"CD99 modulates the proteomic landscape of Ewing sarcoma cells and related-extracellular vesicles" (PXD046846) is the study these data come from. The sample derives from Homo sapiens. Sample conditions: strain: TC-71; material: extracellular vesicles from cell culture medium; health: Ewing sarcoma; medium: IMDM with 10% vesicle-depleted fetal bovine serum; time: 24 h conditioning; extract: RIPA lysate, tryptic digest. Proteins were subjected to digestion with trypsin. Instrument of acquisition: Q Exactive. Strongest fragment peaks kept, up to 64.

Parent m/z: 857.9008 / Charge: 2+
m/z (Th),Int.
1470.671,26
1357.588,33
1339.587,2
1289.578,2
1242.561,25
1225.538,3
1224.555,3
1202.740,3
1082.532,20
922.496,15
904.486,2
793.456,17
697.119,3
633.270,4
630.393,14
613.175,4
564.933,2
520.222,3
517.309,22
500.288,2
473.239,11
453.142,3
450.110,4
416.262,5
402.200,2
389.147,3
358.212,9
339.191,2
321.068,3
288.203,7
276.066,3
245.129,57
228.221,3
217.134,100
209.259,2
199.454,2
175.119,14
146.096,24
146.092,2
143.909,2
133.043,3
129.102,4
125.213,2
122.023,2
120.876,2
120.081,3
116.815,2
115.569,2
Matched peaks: 175.119 y1; 288.203 y2; 416.262 y3; 517.309 y4; 630.393 y5; 793.456 y6; 922.496 y7; 1082.532 y8; 1242.561 y9; 1357.588 y10; 1470.671 y11; 245.129 b2; 358.212 b3; 473.239 b4; 633.270 b5; 500.288 y4-NH3; 904.486 y7-H2O; 1224.555 y9-H2O; 1225.538 y9-NH3; 1339.587 y10-H2O; 217.134 a2; 276.066 internal-DC[+57.0215]; 321.068 internal-C[+57.0215]C[+57.0215]; 389.147 internal-LDC[+57.0215]; 450.110 internal-C[+57.0215]C[+57.0215]E; 453.142 internal-C[+57.0215]EY; 613.175 internal-C[+57.0215]C[+57.0215]EY; 120.081 imm. F; 133.043 imm. C(cam)
Hits:
1. [+26.0157]-AFLDC[+57.0215]C[+57.0215]EYITQLR, probability 85%
Modified residues: an acetaldehyde adduct on the N-terminus, carbamidomethylation on C5 and carbamidomethylation on C6; Calculated monoisotopic mass: 1713.7855 Da; Error: +0.9 ppm; Share of listed intensity explained: 87%; Bonds covered: 11 of 12; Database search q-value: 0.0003; Source protein: Complement C3 (C3, Q2UVX4); Residues: 721-733; Species: Bos taurus; Stretches of unproven order: A1-F2